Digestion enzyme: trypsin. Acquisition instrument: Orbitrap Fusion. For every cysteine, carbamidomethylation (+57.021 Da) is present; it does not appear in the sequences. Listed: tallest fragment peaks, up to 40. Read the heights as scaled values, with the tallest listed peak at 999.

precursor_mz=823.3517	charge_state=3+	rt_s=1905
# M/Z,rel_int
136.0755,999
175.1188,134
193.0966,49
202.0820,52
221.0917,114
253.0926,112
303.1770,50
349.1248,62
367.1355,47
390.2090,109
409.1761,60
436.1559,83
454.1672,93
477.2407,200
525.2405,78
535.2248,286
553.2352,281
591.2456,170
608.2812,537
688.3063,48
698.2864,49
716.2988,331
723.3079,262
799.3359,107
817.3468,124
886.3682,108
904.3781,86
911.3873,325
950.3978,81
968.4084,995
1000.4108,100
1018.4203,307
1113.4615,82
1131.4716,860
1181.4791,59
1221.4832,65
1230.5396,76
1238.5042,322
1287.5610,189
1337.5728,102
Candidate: HDNSVYTSNYGVYGSTDMSSQR, 99%
Calculated mass: 2467.0346 Da
Precursor error: -0.6 ppm
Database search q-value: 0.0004
Order not fixed by the main ion series: H1-D2, S15-T16
Identified fragments:
175.1188 y1
303.1770 y2
390.2090 y3
477.2407 y4
608.2812 y5
723.3079 y6
911.3873 y8
968.4084 y9
1131.4716 y10
1230.5396 y11
1287.5610 y12
253.0926 b2
367.1355 b3
454.1672 b4
553.2352 b5
716.2988 b6
817.3468 b7
409.1761 b7(2+)
904.3781 b8
1018.4203 b9
1181.4791 b10
591.2456 b10(2+)
1238.5042 b11
1337.5728 b12
950.3978 y9-18
1113.4615 y10-18
349.1248 b3-18
436.1559 b4-18
535.2248 b5-18
698.2864 b6-18
799.3359 b7-18
886.3682 b8-18
1000.4108 b9-18
1221.4832 b11-17
525.2405 a5
688.3063 a6
193.0966 internal-YG-28
202.0820 internal-NS
221.0917 internal-YG
136.0755 Y immonium